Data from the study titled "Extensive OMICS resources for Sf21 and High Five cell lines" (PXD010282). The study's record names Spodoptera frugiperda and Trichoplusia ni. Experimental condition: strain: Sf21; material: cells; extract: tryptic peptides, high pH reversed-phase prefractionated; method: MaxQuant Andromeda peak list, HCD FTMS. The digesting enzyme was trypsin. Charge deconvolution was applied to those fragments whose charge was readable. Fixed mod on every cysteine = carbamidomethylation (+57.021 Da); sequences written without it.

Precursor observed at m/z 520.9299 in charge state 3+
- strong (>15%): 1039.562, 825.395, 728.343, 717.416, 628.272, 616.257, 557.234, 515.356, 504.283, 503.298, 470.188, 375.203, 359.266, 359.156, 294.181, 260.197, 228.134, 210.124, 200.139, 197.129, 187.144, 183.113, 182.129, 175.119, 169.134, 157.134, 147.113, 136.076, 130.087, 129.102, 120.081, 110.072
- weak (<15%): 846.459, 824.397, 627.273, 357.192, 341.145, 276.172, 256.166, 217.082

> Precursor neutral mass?
The m/z less the proton mass (1.00728), all multiplied by 3, is 1559.768 Da.

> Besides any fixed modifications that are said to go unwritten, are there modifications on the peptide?
No modifications to list.

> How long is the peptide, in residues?
Its length is 14 residues.

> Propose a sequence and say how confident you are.
NDKEEVESDGVVLK
Estimated confidence: secure
Runners-up: -

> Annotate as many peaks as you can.
y1-H2O: 129.102
y1-NH3: 130.087
y1: 147.113
int. GVV: 256.166
y2: 260.197
b3-NH3: 341.145
int. SDGV: 359.156
y3: 359.266
b4-NH3: 470.188
y5: 515.356
b5: 616.257
y7: 717.416
y8: 846.459

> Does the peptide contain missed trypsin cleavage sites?
Yes: after K3 (1 in all).

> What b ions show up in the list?
b5.

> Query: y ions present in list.
y1, y2, y3, y5, y7 and y8.

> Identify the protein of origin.
Ran-specific GTPase-activating protein (LOC118275133, A0A2H1WVM0, Spodoptera frugiperda), residues 203 to 216.